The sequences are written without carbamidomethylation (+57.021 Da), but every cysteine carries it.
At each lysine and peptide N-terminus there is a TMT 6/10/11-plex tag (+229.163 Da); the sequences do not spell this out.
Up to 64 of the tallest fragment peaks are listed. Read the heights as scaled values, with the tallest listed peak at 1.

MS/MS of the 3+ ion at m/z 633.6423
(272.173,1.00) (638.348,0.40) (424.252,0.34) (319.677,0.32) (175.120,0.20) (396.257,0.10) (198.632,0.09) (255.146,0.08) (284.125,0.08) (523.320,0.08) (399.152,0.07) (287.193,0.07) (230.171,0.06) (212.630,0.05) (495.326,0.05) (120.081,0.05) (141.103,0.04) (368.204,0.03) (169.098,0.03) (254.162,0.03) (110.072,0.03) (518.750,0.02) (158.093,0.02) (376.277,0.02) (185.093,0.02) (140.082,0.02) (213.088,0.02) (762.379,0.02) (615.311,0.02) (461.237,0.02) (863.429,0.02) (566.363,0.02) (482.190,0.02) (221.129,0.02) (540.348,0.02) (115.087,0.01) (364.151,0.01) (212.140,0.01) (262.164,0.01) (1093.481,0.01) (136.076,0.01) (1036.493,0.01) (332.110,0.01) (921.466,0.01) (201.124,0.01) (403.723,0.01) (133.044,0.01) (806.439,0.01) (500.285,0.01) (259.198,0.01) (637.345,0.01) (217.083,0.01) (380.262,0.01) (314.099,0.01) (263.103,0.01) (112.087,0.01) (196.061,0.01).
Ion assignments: 175.120 = y1+ +R | 272.173 = y2+ +P | 500.285 = y4+ +ID | 615.311 = y5+ +D | 762.379 = y6+ +F | 863.429 = y7+ +T | 1093.481 = y9+ +N[+0.9840]D | 287.193 = b1+ +G | 424.252 = b2+ +H | 212.630 = b2++ | 523.320 = b3+ +V | 262.164 = b3++ | 638.348 = b4+ +D | 319.677 = b4++ | 368.204 = b5++ +P | 806.439 = b6+ +A | 403.723 = b6++ | 921.466 = b7+ +N[+0.9840] | 461.237 = b7++ | 1036.493 = b8+ +D | 518.750 = b8++ | 158.093 = y1-NH3+ | 254.162 = y2-H2O+ | 255.146 = y2-NH3+ | 259.198 = a1+ | 396.257 = a2+ | 495.326 = a3+ | 141.103 = PA-CO internal | 169.098 = PA internal | 185.093 = DP-CO internal | 213.088 = DP internal | 217.083 = DT internal | 263.103 = FD internal | 284.125 = DPA internal | 314.099 = N[+0.9840]DT-H2O internal | 332.110 = N[+0.9840]DT internal | 364.151 = DTF internal | 399.152 = DPAN[+0.9840] internal | 110.072 = immonium H | 112.087 = immonium R-NH3 | 120.081 = immonium F | 230.171 = tag ion
Top hit: GHVDPAN[+0.9840]DTFDIDPR
Confidence: 0.99
Modifications: deamidation on N7
Precursor error: +2.2 ppm
Bonds covered: 13 of 14
Source protein: Mucolipin-1 (Mcoln1, Q99J21)
Position in protein: 173-187
Organism: Mus musculus

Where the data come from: The sample analysed here came from Mus musculus. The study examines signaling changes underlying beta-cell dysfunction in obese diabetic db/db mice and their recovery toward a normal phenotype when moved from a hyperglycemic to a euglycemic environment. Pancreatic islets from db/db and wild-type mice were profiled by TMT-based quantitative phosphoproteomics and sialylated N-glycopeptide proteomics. Sample conditions: strain: C57BL/6J; material: pancreatic islets.